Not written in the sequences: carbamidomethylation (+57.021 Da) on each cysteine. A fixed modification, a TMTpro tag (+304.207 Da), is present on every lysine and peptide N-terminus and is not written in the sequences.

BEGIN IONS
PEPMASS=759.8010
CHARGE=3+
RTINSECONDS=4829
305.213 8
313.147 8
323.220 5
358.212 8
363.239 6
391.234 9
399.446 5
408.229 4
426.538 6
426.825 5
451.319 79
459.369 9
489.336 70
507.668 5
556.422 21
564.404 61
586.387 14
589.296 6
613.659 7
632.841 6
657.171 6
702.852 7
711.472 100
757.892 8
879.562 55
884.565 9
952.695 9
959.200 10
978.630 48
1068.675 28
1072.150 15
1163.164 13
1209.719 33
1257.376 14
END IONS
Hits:
1) IAPPPVVSSGPFLFIK, probability 0.99
PTMs: only the fixed ones; Monoisotopic mass: 2276.3794 Da; Error: +0.8 ppm; Bonds covered: 8 of 15; Protein: Neuropilin-1 (NRP1, O14786); Measured neutral mass: 2276.381 Da; Order not shown by the fragments: I1-A2, P4-V6, S8-G10, P11-L13
Matched peaks: 711.472 = y3 | 451.319 = y1 | 489.336 = b2 | 564.404 = y2 | 879.562 = b6 | 978.630 = b7 | 1209.719 = b10 | 1068.675 = y6 | 586.387 = b3 | 391.234 = internal PPPV | 305.213 = whole tag | 358.212 = internal PFL | 408.229 = internal FLF

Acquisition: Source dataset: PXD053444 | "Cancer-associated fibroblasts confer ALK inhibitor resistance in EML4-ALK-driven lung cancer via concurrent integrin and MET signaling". Sample: Homo sapiens. Sample details: run type: fraction series; extract: whole proteome (no phospho-enrichment); tmt channels: vehicle (DMSO) or ALK inhibitor (AL1), monoculture or coculture with fibroblasts, 4 replicates each; fraction: 10. The enzyme used for digestion was trypsin. Acquired on Q Exactive.